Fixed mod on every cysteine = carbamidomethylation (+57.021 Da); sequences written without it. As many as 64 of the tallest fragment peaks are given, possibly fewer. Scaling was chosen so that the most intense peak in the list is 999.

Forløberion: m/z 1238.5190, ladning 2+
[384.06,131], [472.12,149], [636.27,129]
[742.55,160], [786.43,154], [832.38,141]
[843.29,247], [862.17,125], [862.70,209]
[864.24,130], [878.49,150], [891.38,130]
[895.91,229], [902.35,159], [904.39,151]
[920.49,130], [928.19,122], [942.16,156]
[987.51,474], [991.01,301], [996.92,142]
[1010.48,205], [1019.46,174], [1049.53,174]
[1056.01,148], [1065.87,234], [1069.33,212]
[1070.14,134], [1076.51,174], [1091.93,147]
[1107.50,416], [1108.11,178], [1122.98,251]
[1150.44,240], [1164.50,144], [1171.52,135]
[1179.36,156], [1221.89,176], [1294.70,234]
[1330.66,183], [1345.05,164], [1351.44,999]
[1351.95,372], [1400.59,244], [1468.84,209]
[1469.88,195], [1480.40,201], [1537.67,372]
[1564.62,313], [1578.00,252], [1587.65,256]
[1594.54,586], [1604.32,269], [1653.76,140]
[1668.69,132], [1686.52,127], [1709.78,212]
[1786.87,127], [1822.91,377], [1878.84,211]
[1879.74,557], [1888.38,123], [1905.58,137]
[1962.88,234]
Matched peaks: y8 786.43; y9 843.29; y11 987.51; y12 1150.44; y14 1294.70; y15 1351.44; y16 1537.67; y17 1594.54; y19 1822.91; y20 1879.74; y21^2 991.01; y22^2 1019.46; y21-18 1962.88; b7-18 636.27; b9-18 864.24; b11-18 1107.50; b12-18 1164.50; b20-18 1786.87
Top hit: GFAYGTGPMGWGGSYGSGGGYGYGGR (prob. 0.90)
Modifications: none
Chemical formula: C111H146N30O34S
Error: -4.2 ppm
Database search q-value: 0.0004
Protein: Uncharacterized protein (AB1Y20_017270, A0AB34JK02)
Species: Prymnesium parvum
Neutral mass: 2475.023 Da

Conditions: Sample from Prymnesium parvum. Conditions of this sample: strain: 12B1; material: lyophilized cell pellet; extract: tryptic peptides (urea/SDS lysate). The proteins were cleaved with trypsin. MS2 spectra: CID, acquired on Orbitrap Fusion. Fragment masses are of low resolution, good to about 0.5 m/z.